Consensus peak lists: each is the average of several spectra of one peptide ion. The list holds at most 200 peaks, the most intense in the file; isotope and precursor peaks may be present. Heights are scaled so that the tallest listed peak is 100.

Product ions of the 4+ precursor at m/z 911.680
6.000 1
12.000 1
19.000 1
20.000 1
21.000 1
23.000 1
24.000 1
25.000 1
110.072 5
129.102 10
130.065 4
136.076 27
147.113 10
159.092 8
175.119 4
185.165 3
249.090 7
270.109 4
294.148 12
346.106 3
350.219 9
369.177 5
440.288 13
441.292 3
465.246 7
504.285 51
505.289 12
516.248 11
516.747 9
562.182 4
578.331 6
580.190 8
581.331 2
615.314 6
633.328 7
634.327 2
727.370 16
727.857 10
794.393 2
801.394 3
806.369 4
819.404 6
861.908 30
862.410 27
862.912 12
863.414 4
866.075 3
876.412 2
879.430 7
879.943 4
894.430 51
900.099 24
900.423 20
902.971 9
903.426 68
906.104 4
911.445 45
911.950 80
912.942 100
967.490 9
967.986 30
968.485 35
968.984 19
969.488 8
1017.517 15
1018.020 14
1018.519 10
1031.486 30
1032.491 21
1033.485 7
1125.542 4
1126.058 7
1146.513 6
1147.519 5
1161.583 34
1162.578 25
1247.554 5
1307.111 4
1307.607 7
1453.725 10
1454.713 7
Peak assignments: 147.113 (y_1), 294.148 (y_2), 504.285 (y_4), 633.328 (y_5), 819.404 (y_6), 1031.486 (y_8), 516.248 (y_8^2), 1146.513 (y_9), 1247.554 (y_10), 350.219 (b_3), 465.246 (b_4), 578.331 (b_5), 861.908 (b_15^2), 967.986 (b_17^2), 1017.517 (b_18^2), 1307.111 (b_23^2), 129.102 (y_1-H2O), 440.288 (y_4-CH4SO), 615.314 (y_5-H2O), 801.394 (y_6-H2O), 967.490 (y_8-CH4SO), 185.165 (a_2), 249.090 (internal M(+15.99)T), 270.109 (internal PGD), 369.177 (internal PGDV), 581.331 (internal PGDVLV), 110.072 (imm H), 159.092 (imm W), 441.292 (y_4-CH4SO 13C), 505.289 (y_4 13C), 516.747 (y_8^2 13C), 634.327 (y_5 13C), 862.410 (b_15^2 13C), 862.912 (b_15^2 13C2), 863.414 (b_15^2 13C3), 968.485 (b_17^2 13C), 968.984 (b_17^2 13C2), 969.488 (b_17^2 13C3), 1018.020 (b_18^2 13C), 1018.519 (b_18^2 13C2), 1032.491 (y_8 13C), 1033.485 (y_8 13C2), 1147.519 (y_9 13C), 1307.607 (b_23^2 13C)
Candidate: VIHDISEM(+15.99)NRIEPGDVLVTDM(+15.99)TDPDWEPIM(+15.99)K [0.99]
PTMs: oxidation on M8, oxidation on M21 and oxidation on M30 | Elemental formula: C156H247N39O55S3 | Theoretical neutral mass: 3642.6892 Da

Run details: Sample species: Escherichia coli. Fragmentation technique: HCD.